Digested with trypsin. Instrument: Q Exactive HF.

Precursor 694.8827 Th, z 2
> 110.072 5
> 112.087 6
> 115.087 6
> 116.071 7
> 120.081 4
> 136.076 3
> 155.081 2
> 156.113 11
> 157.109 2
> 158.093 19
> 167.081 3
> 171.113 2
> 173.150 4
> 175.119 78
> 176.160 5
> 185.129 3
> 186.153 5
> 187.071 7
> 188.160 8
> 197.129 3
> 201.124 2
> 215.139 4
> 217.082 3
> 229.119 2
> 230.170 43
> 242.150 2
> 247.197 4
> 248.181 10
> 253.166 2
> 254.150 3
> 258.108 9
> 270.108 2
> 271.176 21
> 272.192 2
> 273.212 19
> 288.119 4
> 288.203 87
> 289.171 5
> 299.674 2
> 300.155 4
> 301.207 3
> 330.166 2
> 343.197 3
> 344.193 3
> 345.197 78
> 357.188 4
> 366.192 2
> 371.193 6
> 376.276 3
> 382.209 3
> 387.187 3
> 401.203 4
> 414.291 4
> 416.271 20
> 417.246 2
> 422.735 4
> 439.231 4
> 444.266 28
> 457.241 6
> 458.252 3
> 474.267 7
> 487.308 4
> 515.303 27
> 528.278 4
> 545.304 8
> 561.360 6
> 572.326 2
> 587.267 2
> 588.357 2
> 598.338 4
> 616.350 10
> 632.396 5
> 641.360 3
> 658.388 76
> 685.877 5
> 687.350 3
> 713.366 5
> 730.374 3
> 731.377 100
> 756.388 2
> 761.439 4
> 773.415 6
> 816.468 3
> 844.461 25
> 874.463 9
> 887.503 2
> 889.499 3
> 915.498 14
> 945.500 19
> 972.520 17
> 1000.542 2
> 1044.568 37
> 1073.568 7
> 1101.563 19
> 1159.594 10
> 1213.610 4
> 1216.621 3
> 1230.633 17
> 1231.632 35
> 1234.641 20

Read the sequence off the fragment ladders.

Precursor record: m/z 694.8827 | charge 2+ | neutral mass 1387.751 Da.

y ladder (C-terminus first), start = water + proton (19.018):
y1 175.119: +156.101 = R
y2 288.203: +113.084 = L/I
y3 417.246: +129.043 = E
y4 474.267: +57.021 = G
y5 545.304: +71.037 = A
y6 658.388: +113.084 = L/I
y7 773.415: +115.027 = D
y8 874.463: +101.048 = T
y9 945.500: +71.037 = A
y10 1044.568: +99.068 = V
Delta (MH+ - last y): 344.19 = D with the terminal +229.16

In the b series, reading runs from the N-terminus and begins at a proton (1.007):
b1 345.197: +344.190 = D with the terminal +229.16
b2 444.266: +99.069 = V
b3 515.303: +71.037 = A
b4 616.350: +101.047 = T
b5 731.377: +115.027 = D
b6 844.461: +113.084 = L/I
b7 915.498: +71.037 = A
b8 972.520: +57.022 = G
b9 1101.563: +129.043 = E
Mass difference, last b ion to MH+ minus H2O: 269.18 = a gap (could be L/I + R, in either order)

The matched peptide is (+229.16)-DVATDLAGEIR, calculated mass 1387.751 Da. The steps do not tell L from I, so the letters chosen there are not shown by the ladders.

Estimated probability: 99%
Identified fragments: 112.087: imm. R-17, 157.109: y1-18, 158.093: y1-17, 171.113: internal-VA, 175.119: y1, 185.129: internal-LA, 187.071: internal-GE, 201.124: internal-DL-28, 217.082: internal-TD, 229.119: internal-DL, 230.170: cleaved tag, 242.150: internal-LAG, 258.108: internal-AGE, 270.108: internal-ATD-18, 271.176: y2-17, 288.119: internal-ATD, 288.203: y2, 300.155: internal-DLA, 330.166: internal-TDL, 345.197: b1, 371.193: internal-LAGE, 387.187: internal-VATD, 401.203: internal-ATDL, 416.271: a2, 417.246: y3, 444.266: b2, 457.241: y4-17, 474.267: y4, 487.308: a3, 515.303: b3, 528.278: y5-17, 545.304: y5, 588.357: a4, 598.338: b4-18, 616.350: b4, 641.360: y6-17, 658.388: y6, 685.877: prec-18^2+, 713.366: b5-18, 731.377: b5, 756.388: y7-17, 773.415: y7, 816.468: a6, 844.461: b6, 874.463: y8, 887.503: a7, 915.498: b7, 945.500: y9, 972.520: b8, 1044.568: y10, 1073.568: a9, 1101.563: b9